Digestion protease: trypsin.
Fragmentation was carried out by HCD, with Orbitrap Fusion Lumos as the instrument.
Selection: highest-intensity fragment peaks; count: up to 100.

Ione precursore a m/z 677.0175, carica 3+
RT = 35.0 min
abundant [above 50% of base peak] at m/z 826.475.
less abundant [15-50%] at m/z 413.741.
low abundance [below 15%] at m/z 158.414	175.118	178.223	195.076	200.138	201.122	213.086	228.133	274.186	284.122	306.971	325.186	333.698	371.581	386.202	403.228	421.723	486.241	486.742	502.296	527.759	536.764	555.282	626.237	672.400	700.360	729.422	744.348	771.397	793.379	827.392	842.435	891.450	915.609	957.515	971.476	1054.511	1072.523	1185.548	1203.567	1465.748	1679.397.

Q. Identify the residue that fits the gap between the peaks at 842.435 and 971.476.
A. Gap 129.041: glutamate (E), residue mass 129.043.

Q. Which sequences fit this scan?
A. NLDKGTAAAETMPGGIVEVR (0.99)

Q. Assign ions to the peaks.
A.
175.118 y1+
274.186 y2+
403.228 y3+
502.296 y4+
672.400 y6+
729.422 y7+
826.475 y8+
413.741 y8++
957.515 y9+
228.133 b2+
700.360 b7+
771.397 b8+
386.202 b8++
842.435 b9+
421.723 b9++
971.476 b10+
486.241 b10++
1072.523 b11+
536.764 b11++
1203.567 b12+
1054.511 b11-H2O+
527.759 b11-H2O++
1185.548 b12-H2O+
200.138 a2+
325.186 internal PGGI
486.742 b10++ M+1

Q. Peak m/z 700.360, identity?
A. m/z 700.360 is assigned as b7+, that is, the first 7 residues (NLDKGTA), charge 1+.

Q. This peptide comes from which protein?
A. Retinol dehydrogenase 13 (MSMEG_5430, A0R3D1), residues 47 to 66.